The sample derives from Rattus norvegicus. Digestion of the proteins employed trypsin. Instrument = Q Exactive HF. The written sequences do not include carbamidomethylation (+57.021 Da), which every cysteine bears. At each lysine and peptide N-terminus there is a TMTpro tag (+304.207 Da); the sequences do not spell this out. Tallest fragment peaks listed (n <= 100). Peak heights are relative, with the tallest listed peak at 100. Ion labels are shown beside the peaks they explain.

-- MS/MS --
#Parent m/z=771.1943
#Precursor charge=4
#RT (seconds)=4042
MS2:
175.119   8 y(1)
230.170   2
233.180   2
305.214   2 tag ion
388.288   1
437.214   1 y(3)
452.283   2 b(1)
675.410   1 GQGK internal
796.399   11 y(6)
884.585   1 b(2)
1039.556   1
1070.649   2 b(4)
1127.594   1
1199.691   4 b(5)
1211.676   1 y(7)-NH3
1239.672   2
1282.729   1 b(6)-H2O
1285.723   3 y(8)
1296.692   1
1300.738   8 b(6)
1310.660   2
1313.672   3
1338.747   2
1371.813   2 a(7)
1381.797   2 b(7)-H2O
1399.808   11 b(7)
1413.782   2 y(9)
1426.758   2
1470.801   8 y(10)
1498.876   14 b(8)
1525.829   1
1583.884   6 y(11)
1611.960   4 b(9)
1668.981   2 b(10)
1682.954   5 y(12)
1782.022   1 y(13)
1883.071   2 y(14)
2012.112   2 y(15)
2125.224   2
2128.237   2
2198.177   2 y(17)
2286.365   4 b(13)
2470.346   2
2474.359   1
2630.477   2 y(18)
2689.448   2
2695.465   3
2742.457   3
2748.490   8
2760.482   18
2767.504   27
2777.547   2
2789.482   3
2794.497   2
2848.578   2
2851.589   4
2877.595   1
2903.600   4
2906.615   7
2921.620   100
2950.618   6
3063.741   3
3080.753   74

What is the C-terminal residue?
Arginine [R].

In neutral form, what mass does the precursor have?
That works out to 3080.748 Da: (m/z − 1.00728) × 4.

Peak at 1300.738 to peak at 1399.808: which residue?
That is a gap of 99.070, so it matches valine (V) (residue mass 99.068).

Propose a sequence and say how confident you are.
FKGEETVVIGQGKPYVFDR
P(correct): 0.99